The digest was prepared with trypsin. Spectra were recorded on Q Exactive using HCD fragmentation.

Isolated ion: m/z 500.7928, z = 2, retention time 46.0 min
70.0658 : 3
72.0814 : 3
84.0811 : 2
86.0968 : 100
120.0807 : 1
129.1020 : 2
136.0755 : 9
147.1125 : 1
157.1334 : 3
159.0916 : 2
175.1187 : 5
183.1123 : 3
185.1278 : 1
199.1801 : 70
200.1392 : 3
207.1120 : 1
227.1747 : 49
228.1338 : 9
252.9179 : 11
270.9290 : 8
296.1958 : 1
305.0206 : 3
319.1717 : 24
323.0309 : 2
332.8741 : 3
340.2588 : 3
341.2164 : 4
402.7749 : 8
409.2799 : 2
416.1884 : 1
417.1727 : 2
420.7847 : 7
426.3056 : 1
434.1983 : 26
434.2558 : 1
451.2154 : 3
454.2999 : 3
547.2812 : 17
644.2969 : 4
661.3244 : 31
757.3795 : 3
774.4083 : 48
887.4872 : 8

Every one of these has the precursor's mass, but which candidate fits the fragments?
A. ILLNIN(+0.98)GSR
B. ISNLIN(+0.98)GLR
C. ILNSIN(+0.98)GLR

Option: A; peptide: ILLNIN(+0.98)GSR. b and y ions with a match: 10 for A, 2 for B and 5 for C.

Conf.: 99%
Ions assigned:
* 175.1187 = y1 +R
* 319.1717 = y3 +GS
* 434.1983 = y4 +N(+0.98)
* 547.2812 = y5 +I
* 661.3244 = y6 +N
* 774.4083 = y7 +L
* 887.4872 = y8 +L
* 227.1747 = b2 +IL
* 340.2588 = b3 +L
* 454.2999 = b4 +N
* 416.1884 = y4-18
* 417.1727 = y4-17
* 644.2969 = y6-17
* 757.3795 = y7-17
* 199.1801 = a2
* 426.3056 = a4
* 200.1392 = int LN-28
* 228.1338 = int LN
* 341.2164 = int LLN
* 86.0968 = imm. L/I